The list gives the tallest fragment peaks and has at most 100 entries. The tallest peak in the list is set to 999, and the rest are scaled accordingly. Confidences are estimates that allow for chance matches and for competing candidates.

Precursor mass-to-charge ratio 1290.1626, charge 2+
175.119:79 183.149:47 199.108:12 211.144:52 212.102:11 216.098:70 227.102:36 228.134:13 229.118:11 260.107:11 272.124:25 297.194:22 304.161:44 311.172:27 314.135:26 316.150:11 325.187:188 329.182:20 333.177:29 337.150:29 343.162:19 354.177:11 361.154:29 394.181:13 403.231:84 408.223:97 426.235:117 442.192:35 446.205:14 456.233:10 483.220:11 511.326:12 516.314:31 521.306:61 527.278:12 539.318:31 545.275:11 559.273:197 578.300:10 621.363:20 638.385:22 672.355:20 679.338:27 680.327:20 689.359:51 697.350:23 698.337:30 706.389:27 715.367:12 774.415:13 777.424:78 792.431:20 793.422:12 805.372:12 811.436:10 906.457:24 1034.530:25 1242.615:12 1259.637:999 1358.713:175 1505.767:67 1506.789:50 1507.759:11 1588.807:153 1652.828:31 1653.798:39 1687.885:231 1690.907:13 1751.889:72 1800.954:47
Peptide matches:
1. STTPLNTIVM(ox)FVPQQEAW(kyn)IVER | 90%
Mods: oxidation on M10 and oxidation to kynurenine on W18; Precursor mass error: +0.2 ppm; Backbone bonds with an ion: 14 of 21; Order taken from the database: S1-T7, P13-Q14
Matched peaks: 175.119 -> y1; 304.161 -> y2; 403.231 -> y3; 516.314 -> y4; 706.389 -> y5; 777.424 -> y6; 906.457 -> y7; 1034.530 -> y8; 1259.637 -> y10; 1358.713 -> y11; 1505.767 -> y12; 1652.828 -> y13; 1751.889 -> y14; 715.367 -> b7; 689.359 -> y5-NH3; 1242.615 -> y10-NH3; 1588.807 -> y13-CH4SO; 1687.885 -> y14-CH4SO; 1800.954 -> y15-CH4SO; 272.124 -> b3-H2O; 697.350 -> b7-H2O; 698.337 -> b7-NH3; 183.149 -> int(PL-CO); 199.108 -> int(TP); 211.144 -> int(PL); 216.098 -> int(NT); 228.134 -> int(LN); 229.118 -> int(VE); 311.172 -> int(LNT-H2O); 325.187 -> int(PLN); 329.182 -> int(LNT); 354.177 -> int(PQQ); 394.181 -> int(VM(ox)F); 426.235 -> int(TPLN); 483.220 -> int(PQQE); 539.318 -> int(PLNTI); 638.385 -> int(PLNTIV)

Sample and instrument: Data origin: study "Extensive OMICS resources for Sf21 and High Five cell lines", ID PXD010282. The study's record names Spodoptera frugiperda and Trichoplusia ni. Sample conditions: strain: Sf21; material: cells; extract: tryptic peptides, high pH reversed-phase prefractionated; method: MaxQuant Andromeda peak list, HCD FTMS. Digest: trypsin. The software merged each recognised isotope cluster into one peak at charge 1.